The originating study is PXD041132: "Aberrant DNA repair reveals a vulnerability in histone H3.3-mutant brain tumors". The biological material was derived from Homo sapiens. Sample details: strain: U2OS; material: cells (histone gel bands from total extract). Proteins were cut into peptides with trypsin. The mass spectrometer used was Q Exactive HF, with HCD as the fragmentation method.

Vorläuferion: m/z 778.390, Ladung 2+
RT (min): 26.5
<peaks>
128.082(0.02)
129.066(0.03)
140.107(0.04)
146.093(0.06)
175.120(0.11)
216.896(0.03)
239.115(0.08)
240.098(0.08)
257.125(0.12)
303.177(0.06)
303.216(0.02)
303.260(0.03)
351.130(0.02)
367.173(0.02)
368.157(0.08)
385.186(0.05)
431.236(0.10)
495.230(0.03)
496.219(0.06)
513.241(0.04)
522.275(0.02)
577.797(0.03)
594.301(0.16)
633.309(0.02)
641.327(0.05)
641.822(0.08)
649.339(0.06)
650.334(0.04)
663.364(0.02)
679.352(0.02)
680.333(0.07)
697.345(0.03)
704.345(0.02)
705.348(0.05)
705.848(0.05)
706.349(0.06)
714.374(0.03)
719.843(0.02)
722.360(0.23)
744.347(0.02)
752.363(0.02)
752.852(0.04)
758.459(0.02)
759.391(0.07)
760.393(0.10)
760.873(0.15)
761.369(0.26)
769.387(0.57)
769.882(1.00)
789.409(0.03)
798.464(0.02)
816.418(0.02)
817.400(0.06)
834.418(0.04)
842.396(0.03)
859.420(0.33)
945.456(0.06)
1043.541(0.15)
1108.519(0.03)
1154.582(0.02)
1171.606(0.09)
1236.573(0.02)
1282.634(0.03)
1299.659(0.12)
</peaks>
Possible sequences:
- QQQQK[+56.0262]HQYQQR	90%
Mods: propionylation on K5; Matched intensity: 76%; Backbone bonds with an ion: 9 of 10; Protein match: Eukaryotic translation initiation factor 3 subunit H (EIF3H, O15372); Position in protein: 270-280; Species: Homo sapiens; Observed mass: 1554.765 Da; Order taken from the database: none
Interpreted peaks: 175.120 is y1; 239.115 is b2-H2O; 240.098 is b2-NH3; 257.125 is b2; 303.177 is y2; 367.173 is b3-H2O; 368.157 is b3-NH3; 385.186 is b3; 431.236 is y3; 495.230 is b4-H2O; 496.219 is b4-NH3; 513.241 is b4; 522.275 is y7++; 594.301 is y4; 641.822 is y9-NH3++; 650.334 is y9++; 679.352 is b5-H2O; 680.333 is b5-NH3; 705.848 is y10-NH3++; 706.349 is y10-NH3++ M+1; 722.360 is y5; 769.387 is precursor-H2O++; 769.882 is precursor-NH3++; 816.418 is b6-H2O; 817.400 is b6-NH3; 834.418 is b6; 842.396 is y6-NH3; 859.420 is y6; 945.456 is b7-NH3; 1043.541 is y7; 1108.519 is b8-NH3; 1154.582 is y8-NH3; 1171.606 is y8; 1236.573 is b9-NH3; 1282.634 is y9-NH3; 1299.659 is y9